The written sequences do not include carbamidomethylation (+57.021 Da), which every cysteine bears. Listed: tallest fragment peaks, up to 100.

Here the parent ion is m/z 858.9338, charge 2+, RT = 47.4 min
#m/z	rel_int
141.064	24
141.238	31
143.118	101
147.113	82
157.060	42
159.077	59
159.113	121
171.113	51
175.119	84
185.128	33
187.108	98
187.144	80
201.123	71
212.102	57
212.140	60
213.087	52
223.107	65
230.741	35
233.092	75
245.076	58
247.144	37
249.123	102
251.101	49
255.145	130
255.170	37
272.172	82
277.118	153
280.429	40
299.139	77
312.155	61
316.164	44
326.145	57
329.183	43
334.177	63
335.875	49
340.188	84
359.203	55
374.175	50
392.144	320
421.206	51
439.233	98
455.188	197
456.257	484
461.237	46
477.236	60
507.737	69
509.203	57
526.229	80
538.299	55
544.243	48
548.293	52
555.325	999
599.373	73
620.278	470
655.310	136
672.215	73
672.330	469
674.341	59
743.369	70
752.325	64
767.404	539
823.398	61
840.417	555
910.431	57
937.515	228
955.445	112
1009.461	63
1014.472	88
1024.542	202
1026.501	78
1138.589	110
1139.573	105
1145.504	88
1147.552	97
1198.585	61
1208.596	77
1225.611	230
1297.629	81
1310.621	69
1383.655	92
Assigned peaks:
143.118  a2
171.113  b2
175.119  y1
255.145  y2-NH3
272.172  y2
312.155  internal-PDV
316.164  b3-H2O
334.177  b3
359.203  y3
421.206  b4
439.233  y4-NH3
456.257  y4
538.299  y5-NH3
555.325  y5
767.404  y7
937.515  y9
1024.542  y10
1138.589  y11
1145.504  b12-NH3
1208.596  y12-NH3
1225.611  y12
Peptide call: GLYSASNSGLPDVPSPR (prob. 99%)
Theoretical neutral mass: 1715.8479 Da
Precursor mass error: +3.0 ppm
Matched intensity: 40%
Bonds covered: 13 of 16
From protein: Nitrile-specifier protein 2 (MMYC01_203253, A0A175W6Y7)
Location: 158-174
Organism: Madurella mycetomatis
Observed mass: 1715.853 Da
Order not shown by the fragments: G1-L2, G9-L10, P11-D12

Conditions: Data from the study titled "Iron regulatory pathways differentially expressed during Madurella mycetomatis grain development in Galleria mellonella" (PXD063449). The sample was obtained from Madurella mycetomatis. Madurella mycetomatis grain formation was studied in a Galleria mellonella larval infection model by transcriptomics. Experimental condition: strain: MM55; material: mycelia; treatment: iron limitation; time: 7 days; medium: iron-deplete yeast nitrogen base with glucose and glutamine, pH 6.5; extract: SDS lysate, FASP tryptic digest. Protease for the digest: trypsin. Mass spectrometer Q Exactive, fragmentation HCD.